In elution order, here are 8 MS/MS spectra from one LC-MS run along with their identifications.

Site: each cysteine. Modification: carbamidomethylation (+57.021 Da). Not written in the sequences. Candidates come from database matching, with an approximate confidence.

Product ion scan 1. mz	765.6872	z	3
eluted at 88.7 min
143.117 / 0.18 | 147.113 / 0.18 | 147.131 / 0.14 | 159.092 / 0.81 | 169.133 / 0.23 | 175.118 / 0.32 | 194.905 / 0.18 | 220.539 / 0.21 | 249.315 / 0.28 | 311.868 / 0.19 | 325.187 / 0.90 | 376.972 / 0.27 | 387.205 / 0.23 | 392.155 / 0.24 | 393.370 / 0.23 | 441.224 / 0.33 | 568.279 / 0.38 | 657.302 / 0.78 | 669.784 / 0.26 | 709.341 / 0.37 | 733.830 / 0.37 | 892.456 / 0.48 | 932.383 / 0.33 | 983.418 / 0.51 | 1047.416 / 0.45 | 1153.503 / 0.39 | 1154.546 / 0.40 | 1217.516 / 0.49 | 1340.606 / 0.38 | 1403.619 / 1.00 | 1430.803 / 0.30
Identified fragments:
159.092 → imm W
175.118 → y1+
325.187 → internal-PVQ
387.205 → b3-H2O+
441.224 → y3+
568.279 → b4+
657.302 → y5+
892.456 → b7+
932.383 → y7+
983.418 → y8-CH4SO+
1047.416 → y8+
1217.516 → y10+
1403.619 → y11+
Sequences that fit: {"KFEYPVQWGIDM[+15.9949]QSEHER": "90%"}
Precursor error: -1.2 ppm; Explained intensity: 60%; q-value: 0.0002; Protein's organism: Bdellovibrio bacteriovorus; Residues the ladder does not order: K1-Y4, P5-Q7, G9-I10, M12-Q13, S14-E15, H16-E17

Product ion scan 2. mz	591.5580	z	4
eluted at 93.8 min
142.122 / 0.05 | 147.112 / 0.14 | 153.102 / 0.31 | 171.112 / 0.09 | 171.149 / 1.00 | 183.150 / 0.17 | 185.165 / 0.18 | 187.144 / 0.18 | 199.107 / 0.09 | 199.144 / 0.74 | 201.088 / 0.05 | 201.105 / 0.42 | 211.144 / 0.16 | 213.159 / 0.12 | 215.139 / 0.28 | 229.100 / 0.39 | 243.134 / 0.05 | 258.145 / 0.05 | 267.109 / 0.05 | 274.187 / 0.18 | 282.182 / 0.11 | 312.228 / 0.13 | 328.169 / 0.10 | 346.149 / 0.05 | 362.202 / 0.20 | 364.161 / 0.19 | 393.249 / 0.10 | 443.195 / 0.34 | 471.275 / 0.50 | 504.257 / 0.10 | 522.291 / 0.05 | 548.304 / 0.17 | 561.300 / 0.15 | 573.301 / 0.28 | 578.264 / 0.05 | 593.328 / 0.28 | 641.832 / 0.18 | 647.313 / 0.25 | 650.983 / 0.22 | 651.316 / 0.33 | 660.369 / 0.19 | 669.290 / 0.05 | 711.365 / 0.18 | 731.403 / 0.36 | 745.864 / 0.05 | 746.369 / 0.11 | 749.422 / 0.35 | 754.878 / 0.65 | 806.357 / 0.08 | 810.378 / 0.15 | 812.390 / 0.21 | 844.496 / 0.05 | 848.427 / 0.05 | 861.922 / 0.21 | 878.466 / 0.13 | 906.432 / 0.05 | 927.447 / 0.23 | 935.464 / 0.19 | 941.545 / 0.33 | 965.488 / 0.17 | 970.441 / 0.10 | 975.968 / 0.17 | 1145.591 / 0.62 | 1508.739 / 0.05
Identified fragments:
147.112 → y1+
171.112 → internal-TP-CO
171.149 → a2+
183.150 → internal-PL-CO
185.165 → internal-VI-CO
187.144 → internal-IT-CO
199.107 → internal-TP
199.144 → b2+
201.105 → internal-PM-CO
211.144 → internal-PL
213.159 → internal-VI
215.139 → internal-IT
229.100 → internal-PM
258.145 → y2-NH3+
267.109 → internal-EH
312.228 → b3+
328.169 → internal-PMV
346.149 → internal-PEH-H2O
362.202 → y3+
364.161 → internal-PEH
443.195 → internal-PMVD
548.304 → y5+
573.301 → y10++
641.832 → y11++
650.983 → y17+++
651.316 → y17+++ M+1
669.290 → internal-PMVDPE
711.365 → y6+
745.864 → y13-H2O++
746.369 → y13-NH3++
754.878 → y13++
812.390 → y14++
848.427 → y7+
861.922 → y15++
927.447 → y16++
935.464 → y8+
975.968 → y17++
1145.591 → y10+
1508.739 → y13+
Sequences that fit: {"VVITPMVDPEHPLSHYSVSQK": "99%"}
Precursor error: +1.6 ppm; Explained intensity: 68%; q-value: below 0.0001; Protein's organism: Bdellovibrio bacteriovorus; Residues the ladder does not order: P9-E10, P12-L13, S17-V18, S19-Q20
Another precursor seems to contribute: KQDFQYSEGVAEFVK, charge 3, m/z 592.29; its peaks: y3+ 393.249, y4+ 522.291, y5+ 593.328, b5+ 647.313, y7+ 749.422, b6+ 810.378, y8+ 878.466, y9+ 965.488

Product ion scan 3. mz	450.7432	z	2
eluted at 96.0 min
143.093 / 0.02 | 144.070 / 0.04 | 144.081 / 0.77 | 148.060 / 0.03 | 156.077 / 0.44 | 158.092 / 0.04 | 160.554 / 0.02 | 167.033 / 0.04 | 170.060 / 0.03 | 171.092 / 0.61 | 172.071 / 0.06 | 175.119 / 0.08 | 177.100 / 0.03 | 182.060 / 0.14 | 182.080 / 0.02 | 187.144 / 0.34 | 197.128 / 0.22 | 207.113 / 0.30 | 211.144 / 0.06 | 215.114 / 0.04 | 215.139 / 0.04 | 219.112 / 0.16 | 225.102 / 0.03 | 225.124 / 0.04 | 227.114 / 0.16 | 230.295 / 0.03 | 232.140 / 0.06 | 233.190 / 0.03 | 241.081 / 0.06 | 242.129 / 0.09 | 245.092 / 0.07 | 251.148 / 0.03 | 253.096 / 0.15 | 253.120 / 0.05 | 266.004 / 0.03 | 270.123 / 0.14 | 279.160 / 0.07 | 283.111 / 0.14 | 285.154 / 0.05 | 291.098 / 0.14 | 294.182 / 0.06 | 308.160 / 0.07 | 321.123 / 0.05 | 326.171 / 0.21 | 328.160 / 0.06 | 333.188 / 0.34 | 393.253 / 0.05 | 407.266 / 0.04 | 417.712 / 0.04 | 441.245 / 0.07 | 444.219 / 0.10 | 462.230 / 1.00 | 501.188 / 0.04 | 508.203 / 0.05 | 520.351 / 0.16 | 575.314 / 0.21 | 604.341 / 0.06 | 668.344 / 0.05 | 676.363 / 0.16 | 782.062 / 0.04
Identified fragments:
158.092 → y1-NH3+
175.119 → y1+
197.128 → a2+
207.113 → b2-H2O+
215.114 → y2-NH3+
225.124 → b2+
232.140 → y2+
308.160 → b3-H2O+
326.171 → b3+
333.188 → y3+
444.219 → y4-H2O+
462.230 → y4+
575.314 → y5+
676.363 → y6+
Sequences that fit: {"[-17.0265]-QITIETGR": "99%"}
Precursor error: +0.7 ppm; Explained intensity: 37%; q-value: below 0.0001; Protein's organism: Bdellovibrio bacteriovorus; Residues the ladder does not order: Q1-I2

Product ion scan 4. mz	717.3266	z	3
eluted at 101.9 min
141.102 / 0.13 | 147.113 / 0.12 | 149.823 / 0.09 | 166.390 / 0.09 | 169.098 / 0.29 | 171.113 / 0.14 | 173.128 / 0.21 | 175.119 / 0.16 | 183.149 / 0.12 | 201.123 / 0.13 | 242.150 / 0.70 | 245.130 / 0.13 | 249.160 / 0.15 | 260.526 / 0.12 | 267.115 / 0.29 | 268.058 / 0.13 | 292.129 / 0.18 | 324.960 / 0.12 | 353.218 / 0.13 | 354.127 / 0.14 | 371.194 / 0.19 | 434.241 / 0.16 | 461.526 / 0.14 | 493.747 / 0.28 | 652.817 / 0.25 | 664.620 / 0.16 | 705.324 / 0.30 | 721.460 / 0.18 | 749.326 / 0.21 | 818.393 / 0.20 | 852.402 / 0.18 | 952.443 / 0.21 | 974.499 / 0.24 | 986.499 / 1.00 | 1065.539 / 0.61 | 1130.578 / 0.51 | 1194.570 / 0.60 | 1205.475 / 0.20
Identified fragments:
175.119 → y1+
267.115 → y4++
353.218 → internal-PALA
493.747 → y9++
705.324 → y6+
818.393 → y7+
986.499 → y9+
Sequences that fit: {"ANDTGEEYNGLPALATDENR": "90%"}
Precursor error: +0.9 ppm; Explained intensity: 26%; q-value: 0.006; Protein's organism: Bdellovibrio bacteriovorus; Residues the ladder does not order: A1-L11, P12-A13, A15-T16, D17-N19

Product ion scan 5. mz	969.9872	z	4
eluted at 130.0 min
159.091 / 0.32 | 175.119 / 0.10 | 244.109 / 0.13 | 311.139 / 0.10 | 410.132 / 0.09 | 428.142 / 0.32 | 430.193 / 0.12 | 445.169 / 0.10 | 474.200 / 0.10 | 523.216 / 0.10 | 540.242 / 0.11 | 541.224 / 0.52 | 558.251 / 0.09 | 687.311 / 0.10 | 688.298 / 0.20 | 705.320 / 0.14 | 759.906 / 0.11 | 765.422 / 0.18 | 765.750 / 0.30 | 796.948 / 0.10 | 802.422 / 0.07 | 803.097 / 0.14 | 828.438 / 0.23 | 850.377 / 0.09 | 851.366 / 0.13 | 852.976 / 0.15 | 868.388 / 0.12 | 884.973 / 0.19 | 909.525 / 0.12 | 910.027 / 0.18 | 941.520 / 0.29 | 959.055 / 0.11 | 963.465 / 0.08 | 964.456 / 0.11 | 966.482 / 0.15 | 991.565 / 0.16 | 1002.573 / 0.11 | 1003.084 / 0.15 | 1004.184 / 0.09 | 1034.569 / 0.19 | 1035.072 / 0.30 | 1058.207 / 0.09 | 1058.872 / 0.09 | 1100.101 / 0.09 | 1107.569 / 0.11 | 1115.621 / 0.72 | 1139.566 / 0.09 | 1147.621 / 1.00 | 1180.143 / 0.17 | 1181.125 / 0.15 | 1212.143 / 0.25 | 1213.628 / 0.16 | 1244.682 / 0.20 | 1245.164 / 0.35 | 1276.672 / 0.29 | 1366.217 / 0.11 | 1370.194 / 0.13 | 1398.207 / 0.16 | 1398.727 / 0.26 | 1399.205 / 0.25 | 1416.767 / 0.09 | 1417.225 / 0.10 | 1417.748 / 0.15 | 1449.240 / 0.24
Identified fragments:
159.091 → imm W
175.119 → y1+
244.109 → internal-GW
311.139 → internal-FY
428.142 → b4-NH3+
430.193 → internal-DSNL
445.169 → b4+
474.200 → internal-TGWE
540.242 → b5-H2O+
541.224 → b5-NH3+
558.251 → b5+
687.311 → b6-H2O+
688.298 → b6-NH3+
705.320 → b6+
759.906 → y13++
765.422 → y20+++
765.750 → y20+++ M+1
828.438 → y14++
850.377 → b7-H2O+
851.366 → b7-NH3+
852.976 → y15-CH4SO++
868.388 → b7+
884.973 → y15++
909.525 → y16-CH4SO++
910.027 → y16-CH4SO++ M+1
941.520 → y16++
963.465 → b8-H2O+
1002.573 → y18-CH4SO++
1003.084 → y18-CH4SO++ M+1
1034.569 → y18++
1035.072 → y18++ M+1
1058.207 → y27+++
1115.621 → y20-CH4SO++
1147.621 → y20++
1180.143 → y21-CH4SO++
1212.143 → y21++
1276.672 → y22++
1366.217 → y24-CH4SO++
1398.207 → y24++
Sequences that fit: {"QDSNLFYLTGWEEPESVLIHRPGLTPETVM[+15.9949]FVR": "90%"}
Precursor error: +0.1 ppm; Explained intensity: 70%; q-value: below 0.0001; Protein's organism: Bdellovibrio bacteriovorus; Residues the ladder does not order: Q1-N4, L8-T9, G10-W11, P14-E15, S16-V17, R21-V32

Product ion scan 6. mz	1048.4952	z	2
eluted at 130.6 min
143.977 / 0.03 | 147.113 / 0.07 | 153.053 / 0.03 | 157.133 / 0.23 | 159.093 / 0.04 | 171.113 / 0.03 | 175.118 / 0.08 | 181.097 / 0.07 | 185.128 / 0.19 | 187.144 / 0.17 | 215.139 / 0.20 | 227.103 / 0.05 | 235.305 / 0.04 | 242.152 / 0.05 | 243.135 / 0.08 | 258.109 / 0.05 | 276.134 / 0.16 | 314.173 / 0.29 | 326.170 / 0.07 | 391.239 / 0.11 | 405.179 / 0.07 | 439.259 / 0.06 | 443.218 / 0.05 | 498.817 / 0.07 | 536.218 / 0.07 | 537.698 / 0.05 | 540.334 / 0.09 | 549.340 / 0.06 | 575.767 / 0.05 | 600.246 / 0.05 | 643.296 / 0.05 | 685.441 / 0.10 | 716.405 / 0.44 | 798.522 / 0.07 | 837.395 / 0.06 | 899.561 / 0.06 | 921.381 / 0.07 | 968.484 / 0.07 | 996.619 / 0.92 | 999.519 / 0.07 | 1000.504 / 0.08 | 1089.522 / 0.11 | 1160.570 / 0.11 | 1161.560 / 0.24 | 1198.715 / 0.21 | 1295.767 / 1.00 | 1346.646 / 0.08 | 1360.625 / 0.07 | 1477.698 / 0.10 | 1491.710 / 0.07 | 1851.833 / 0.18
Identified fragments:
147.113 → y1+
159.093 → imm W
187.144 → a2+
215.139 → b2+
326.170 → internal-PEV
391.239 → y3+
405.179 → internal-FQE
439.259 → internal-PEVI
536.218 → internal-FQEM
716.405 → y6+
1089.522 → y10+
1160.570 → y11+
1346.646 → y12+
1477.698 → y13+
Sequences that fit: {"TIFQEMWASGNDPEVIMK": "90%"}
Precursor error: +0.2 ppm; Explained intensity: 25%; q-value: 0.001; Protein's organism: Bdellovibrio bacteriovorus; Residues the ladder does not order: T1-I2, F3-E5, S9-D12, P13-V15, I16-M17

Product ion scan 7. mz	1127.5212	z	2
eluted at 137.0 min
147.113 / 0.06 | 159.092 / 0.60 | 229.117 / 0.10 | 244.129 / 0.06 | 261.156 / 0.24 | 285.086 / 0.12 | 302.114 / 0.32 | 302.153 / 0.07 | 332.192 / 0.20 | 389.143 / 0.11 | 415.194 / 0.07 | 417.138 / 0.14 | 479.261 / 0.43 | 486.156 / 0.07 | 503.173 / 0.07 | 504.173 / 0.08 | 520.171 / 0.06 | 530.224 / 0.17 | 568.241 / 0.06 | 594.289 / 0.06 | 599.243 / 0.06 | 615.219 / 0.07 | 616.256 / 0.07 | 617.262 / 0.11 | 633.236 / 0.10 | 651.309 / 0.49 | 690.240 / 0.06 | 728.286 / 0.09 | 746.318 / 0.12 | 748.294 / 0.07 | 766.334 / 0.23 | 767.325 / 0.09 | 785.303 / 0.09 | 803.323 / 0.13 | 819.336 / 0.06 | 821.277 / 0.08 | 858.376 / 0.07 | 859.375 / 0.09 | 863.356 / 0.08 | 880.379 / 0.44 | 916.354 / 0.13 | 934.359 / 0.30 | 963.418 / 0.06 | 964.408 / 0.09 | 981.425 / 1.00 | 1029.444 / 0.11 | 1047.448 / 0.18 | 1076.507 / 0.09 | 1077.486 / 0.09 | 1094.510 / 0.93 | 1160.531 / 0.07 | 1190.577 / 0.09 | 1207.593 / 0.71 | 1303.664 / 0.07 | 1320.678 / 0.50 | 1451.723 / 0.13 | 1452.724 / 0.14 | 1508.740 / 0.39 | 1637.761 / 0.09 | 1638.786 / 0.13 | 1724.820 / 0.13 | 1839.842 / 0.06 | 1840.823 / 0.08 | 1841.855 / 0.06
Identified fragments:
147.113 → y1+
159.092 → imm W
229.117 → b2+
244.129 → y2-NH3+
261.156 → y2+
302.114 → internal-DW
302.153 → internal-GML
332.192 → y3+
389.143 → internal-WDS
415.194 → b3+
417.138 → internal-DWD
479.261 → y4+
504.173 → internal-DWDS
530.224 → b4+
594.289 → y5+
599.243 → b5-H2O+
617.262 → b5+
651.309 → y6+
728.286 → b6-H2O+
766.334 → y7+
785.303 → b7-H2O+
803.323 → b7+
863.356 → y8-NH3+
880.379 → y8+
916.354 → b8-H2O+
934.359 → b8+
963.418 → y9-H2O+
964.408 → y9-NH3+
981.425 → y9+
1047.448 → b9+
1076.507 → y10-H2O+
1077.486 → y10-NH3+
1094.510 → y10+
1160.531 → b10+
1190.577 → y11-NH3+
1207.593 → y11+
1320.678 → y12+
1451.723 → y13+
1452.724 → y13+ M+1
1508.740 → y14+
1724.820 → y16+
1839.842 → y17+
Sequences that fit: {"LDWDSEGMLLLTNDGDFANK": "85%", "LDWDSEGMLILTNDGDFANK": "10%"}
The sequence fits with Ile and with Leu.
Precursor error: +0.8 ppm; Explained intensity: 84%; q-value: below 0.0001; Residues the ladder does not order: L1-D2

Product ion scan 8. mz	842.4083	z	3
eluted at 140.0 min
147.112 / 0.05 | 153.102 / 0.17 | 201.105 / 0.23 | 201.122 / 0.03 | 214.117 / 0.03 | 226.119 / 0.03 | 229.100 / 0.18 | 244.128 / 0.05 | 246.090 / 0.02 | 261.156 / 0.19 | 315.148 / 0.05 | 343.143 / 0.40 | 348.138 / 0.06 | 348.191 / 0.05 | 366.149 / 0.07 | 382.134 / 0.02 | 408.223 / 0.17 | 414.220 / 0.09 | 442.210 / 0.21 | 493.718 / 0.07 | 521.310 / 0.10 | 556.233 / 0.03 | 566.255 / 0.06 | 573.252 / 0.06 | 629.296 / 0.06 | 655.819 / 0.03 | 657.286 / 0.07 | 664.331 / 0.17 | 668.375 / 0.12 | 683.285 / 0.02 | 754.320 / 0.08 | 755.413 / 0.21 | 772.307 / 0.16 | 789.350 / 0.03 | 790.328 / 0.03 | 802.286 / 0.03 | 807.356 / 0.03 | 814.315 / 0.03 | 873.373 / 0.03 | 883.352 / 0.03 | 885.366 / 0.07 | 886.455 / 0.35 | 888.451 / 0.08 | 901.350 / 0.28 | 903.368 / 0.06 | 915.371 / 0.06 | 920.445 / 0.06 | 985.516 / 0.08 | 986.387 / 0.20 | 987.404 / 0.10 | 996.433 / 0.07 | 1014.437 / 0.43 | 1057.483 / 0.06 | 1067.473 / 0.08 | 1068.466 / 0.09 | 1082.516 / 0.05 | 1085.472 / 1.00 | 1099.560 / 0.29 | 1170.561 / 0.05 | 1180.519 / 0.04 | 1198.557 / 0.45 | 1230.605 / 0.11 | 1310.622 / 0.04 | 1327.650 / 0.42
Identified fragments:
147.112 → y1+
201.105 → internal-PM-CO
201.122 → b2+
214.117 → internal-NV
229.100 → internal-PM
244.128 → y2-NH3+
246.090 → internal-MN
261.156 → y2+
343.143 → internal-PMN
348.138 → internal-MSF-H2O
348.191 → internal-SFL
366.149 → internal-MSF
382.134 → internal-HDE
408.223 → y3+
442.210 → internal-PMNV
521.310 → y4+
573.252 → internal-PMNVM
655.819 → y11-NH3++
657.286 → b6+
664.331 → y11++
668.375 → y5+
755.413 → y6+
772.307 → b7+
883.352 → b8-H2O+
886.455 → y7+
901.350 → b8+
985.516 → y8+
996.433 → b9-H2O+
1014.437 → b9+
1057.483 → a10+
1067.473 → b10-H2O+
1085.472 → b10+
1099.560 → y9+
1170.561 → a11+
1198.557 → b11+
1230.605 → y10+
1310.622 → y11-NH3+
1327.650 → y11+
Sequences that fit: {"VTMGMHDELAIPMNVMSFLFNK": "99%"}
Precursor error: +1.7 ppm; Explained intensity: 80%; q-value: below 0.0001; Protein's organism: Bdellovibrio bacteriovorus; Residues the ladder does not order: V1-T2, M3-H6

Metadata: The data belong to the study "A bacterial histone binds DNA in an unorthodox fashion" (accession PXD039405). Sample details: organism: Bdellovibrio bacteriovorus; material: cells; extract: whole cell extract; method: Q Exactive, HCD, 120 min gradient. For digestion, trypsin was used. The fragmentation method was HCD.